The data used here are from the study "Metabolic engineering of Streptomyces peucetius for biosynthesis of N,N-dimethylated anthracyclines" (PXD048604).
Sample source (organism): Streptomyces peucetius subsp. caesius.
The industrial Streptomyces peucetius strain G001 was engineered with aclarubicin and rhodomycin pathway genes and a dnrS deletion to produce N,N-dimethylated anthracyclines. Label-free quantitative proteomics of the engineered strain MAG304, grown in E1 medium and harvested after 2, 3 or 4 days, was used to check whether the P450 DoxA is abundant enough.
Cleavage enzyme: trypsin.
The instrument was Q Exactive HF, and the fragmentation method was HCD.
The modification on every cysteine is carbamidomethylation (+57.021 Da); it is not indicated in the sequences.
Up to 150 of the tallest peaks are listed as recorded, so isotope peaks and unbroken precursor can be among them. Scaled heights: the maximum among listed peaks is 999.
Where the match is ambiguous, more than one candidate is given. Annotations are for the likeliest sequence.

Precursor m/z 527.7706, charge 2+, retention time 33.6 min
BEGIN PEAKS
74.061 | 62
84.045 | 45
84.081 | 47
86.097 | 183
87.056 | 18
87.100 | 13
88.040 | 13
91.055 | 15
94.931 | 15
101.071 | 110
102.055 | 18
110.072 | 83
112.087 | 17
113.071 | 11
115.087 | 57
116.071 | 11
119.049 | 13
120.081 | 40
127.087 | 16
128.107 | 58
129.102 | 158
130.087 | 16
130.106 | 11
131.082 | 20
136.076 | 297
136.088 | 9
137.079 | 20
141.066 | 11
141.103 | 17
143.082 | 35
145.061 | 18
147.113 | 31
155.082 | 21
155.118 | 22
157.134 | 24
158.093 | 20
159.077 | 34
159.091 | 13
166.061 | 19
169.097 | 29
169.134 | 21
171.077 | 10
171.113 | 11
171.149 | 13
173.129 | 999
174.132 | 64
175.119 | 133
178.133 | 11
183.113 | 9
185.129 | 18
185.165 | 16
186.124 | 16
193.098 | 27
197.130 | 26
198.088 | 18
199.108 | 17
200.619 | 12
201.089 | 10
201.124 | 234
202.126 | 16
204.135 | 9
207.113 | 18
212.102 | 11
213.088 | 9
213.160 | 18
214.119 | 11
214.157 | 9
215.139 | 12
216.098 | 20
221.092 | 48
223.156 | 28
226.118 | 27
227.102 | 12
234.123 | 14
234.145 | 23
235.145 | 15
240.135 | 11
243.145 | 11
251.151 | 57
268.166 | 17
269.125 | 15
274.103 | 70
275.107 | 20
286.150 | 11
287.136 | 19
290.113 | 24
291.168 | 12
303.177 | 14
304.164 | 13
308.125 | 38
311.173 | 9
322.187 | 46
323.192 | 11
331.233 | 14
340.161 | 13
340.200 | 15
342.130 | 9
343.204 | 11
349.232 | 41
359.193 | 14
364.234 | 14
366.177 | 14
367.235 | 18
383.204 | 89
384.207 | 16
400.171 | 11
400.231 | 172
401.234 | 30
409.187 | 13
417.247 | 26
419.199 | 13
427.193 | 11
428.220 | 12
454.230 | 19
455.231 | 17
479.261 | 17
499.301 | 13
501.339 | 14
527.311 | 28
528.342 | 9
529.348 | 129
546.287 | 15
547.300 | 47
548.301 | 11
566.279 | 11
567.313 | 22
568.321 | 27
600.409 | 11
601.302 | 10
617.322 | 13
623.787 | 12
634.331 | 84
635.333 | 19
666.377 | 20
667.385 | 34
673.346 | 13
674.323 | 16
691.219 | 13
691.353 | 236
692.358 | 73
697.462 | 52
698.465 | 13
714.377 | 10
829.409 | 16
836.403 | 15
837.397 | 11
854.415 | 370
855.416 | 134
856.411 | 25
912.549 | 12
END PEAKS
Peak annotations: 175.119 y(1), 303.177 y(3), 400.231 y(4), 547.300 y(5), 634.331 y(6), 691.353 y(7), 854.415 y(8), 201.124 b(2), 158.093 y(1)-NH3, 286.150 y(3)-NH3, 383.204 y(4)-NH3, 673.346 y(7)-H2O, 674.323 y(7)-NH3, 836.403 y(8)-H2O, 419.199 y(8)-NH3++, 183.113 b(2)-H2O, 74.061 a(1), 173.129 a(2), 127.087 int. PG-CO, 145.061 int. GS, 155.082 int. PG, 193.098 int. YG-CO, 221.092 int. YG, 226.118 int. PGA, 290.113 int. YGS-H2O, 308.125 int. YGS, 112.087 imm R-NH3, 120.081 imm F, 136.076 imm Y, 137.079 imm Y M+1, 174.132 a(2) M+1, 202.126 b(2) M+1, 384.207 y(4)-NH3 M+1, 401.234 y(4) M+1, 548.301 y(5) M+1, 635.333 y(6) M+1, 692.358 y(7) M+1, 855.416 y(8) M+1
ID: TVYGSFPGAR
Confidence: firm, 99%
Modifications: none | Molecular formula: C48H71N13O14 | Calculated mass: 1053.5243 Da | Explained intensity: 57% | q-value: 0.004 | From protein: Delta-aminolevulinic acid dehydratase (hemB, A0ABY6I9H6) | Residues: 2-11 | Organism: Streptomyces peucetius | Observed mass: 1053.527 Da | Order not fixed by the main ion series: T1-V2, G8-A9